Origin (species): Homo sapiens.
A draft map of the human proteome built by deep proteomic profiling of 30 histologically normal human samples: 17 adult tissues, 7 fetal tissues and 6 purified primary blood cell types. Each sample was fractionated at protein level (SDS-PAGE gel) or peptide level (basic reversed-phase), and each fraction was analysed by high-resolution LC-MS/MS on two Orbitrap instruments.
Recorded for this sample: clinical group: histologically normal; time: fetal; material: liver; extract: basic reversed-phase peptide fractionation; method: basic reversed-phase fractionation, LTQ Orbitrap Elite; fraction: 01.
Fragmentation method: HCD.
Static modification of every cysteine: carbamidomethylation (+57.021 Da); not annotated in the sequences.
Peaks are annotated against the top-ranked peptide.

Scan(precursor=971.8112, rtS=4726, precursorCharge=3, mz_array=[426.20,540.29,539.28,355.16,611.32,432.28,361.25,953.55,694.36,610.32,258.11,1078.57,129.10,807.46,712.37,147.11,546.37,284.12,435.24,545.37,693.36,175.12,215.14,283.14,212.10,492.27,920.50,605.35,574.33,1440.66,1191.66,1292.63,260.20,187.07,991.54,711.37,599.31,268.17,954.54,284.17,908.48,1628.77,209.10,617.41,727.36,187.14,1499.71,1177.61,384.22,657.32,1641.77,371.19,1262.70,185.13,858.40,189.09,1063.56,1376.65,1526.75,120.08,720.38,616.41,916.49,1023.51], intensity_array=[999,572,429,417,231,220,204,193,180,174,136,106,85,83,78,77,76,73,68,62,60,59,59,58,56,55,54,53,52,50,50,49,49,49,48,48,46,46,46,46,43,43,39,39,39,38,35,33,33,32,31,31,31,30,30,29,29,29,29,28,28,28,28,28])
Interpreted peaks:
y1 +K 147.11
y2 +H 284.17
y4 +HA 492.27
y5 +L 605.35
y6 +D 720.38
y8 +LS 920.50
y9 +A 991.54
y10 +S 1078.57
y11 +L 1191.66
y12 +A 1262.70
b2 +AD 187.07
b3 +A 258.11
b4 +L 371.19
b7 +TNA 657.32
b11 1063.56
b14 +DDM(+15.99) 1440.66
y1-18 129.10
b14-64 1376.65
Sequence: ADALTNAVAHVDDM(+15.99)PNALSALSDLHAHK - 90%
Elemental formula: C123H197N37O43S; Mass error: +1.1 ppm; Bond coverage: 16 of 27; Protein: Hemoglobin subunit alpha (HBA1, P69905); Location: 64-91; Species: Homo sapiens; Neutral mass: 2912.412 Da